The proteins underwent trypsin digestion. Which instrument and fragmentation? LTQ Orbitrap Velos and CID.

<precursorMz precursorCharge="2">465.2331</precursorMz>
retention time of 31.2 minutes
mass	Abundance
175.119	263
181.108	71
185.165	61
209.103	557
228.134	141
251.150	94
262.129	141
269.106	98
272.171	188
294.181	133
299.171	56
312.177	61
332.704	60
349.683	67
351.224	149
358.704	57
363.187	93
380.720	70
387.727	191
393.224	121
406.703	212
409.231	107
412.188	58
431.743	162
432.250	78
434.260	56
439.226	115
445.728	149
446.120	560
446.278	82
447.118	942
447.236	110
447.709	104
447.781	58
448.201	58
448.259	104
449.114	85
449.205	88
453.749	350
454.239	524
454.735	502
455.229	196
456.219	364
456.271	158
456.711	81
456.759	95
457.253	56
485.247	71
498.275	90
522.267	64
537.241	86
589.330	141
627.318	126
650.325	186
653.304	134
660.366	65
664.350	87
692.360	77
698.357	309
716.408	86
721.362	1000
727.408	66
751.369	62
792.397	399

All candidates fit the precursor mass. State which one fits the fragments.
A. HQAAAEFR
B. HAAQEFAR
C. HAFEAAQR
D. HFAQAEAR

Selected: B, HAAQEFAR. For the b and y ions, the match counts are 4 for A, 8 for B, 4 for C and 2 for D.

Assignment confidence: secure, 99%
Matched peaks:
175.119	y1
181.108	a2
209.103	b2
262.129	b3-H2O
393.224	y3
522.267	y4
537.241	b5
650.325	y5
721.362	y6
792.397	y7